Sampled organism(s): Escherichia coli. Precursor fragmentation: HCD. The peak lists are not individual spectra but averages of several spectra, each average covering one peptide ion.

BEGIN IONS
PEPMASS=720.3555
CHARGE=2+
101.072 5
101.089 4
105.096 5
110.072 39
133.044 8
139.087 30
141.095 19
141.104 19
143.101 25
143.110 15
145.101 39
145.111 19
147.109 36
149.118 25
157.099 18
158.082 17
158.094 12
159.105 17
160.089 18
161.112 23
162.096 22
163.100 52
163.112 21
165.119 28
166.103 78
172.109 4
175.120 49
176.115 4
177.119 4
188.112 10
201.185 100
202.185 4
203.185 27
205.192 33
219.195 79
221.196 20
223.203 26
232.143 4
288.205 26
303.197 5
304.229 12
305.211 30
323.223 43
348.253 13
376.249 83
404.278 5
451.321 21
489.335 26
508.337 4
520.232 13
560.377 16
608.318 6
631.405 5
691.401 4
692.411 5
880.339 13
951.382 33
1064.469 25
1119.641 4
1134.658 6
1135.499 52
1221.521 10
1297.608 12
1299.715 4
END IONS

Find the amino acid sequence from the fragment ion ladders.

The 2+ precursor ion, m/z 720.3555, has neutral mass 1438.696 Da.

y ions: C-terminus first, starting mass water plus a proton (19.018):
y1 175.120: +156.102 = R
y2 232.143: +57.023 = G
y? 520.232: +288.089 = an unresolved gap
y? 880.339: +360.107 = an unresolved gap
y? 951.382: +71.043 = A
y? 1064.469: +113.087 = L/I
Last y -> MH+ (whole peptide): 375.23 = A with the terminal +304.21

Start at 1.007 (a proton) and follow the b series from the N-terminus:
b1 376.249: +375.242 = A with the terminal +304.21
b2 489.335: +113.086 = L/I
b3 560.377: +71.042 = A
b4 631.405: +71.028 = A

Joining the ladders at b 631.405 and y 520.232: 289.07 = a gap that could be C + W

From these steps alone: (+304.21)-ALAA<gap 289.07><gap 288.089>GR. Read L as L or I.

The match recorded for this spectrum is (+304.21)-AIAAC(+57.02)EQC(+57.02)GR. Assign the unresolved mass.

289.07 = C(+57.02)E (calculated 289.073)
288.089 = QC(+57.02) (calculated 288.089)
Peptide mass: 1438.696 Da (calculated).

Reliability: 99%
Matched peaks: y1 at 175.120; y2 at 232.143; y4 at 520.232; y7 at 880.339; y8 at 951.382; y9 at 1064.469; b1 at 376.249; b2 at 489.335; b3 at 560.377; b4 at 631.405; y1-NH3 at 158.094; a1 at 348.253; imm. Q at 101.072; imm. C(cam) at 133.044; whole tag at 305.211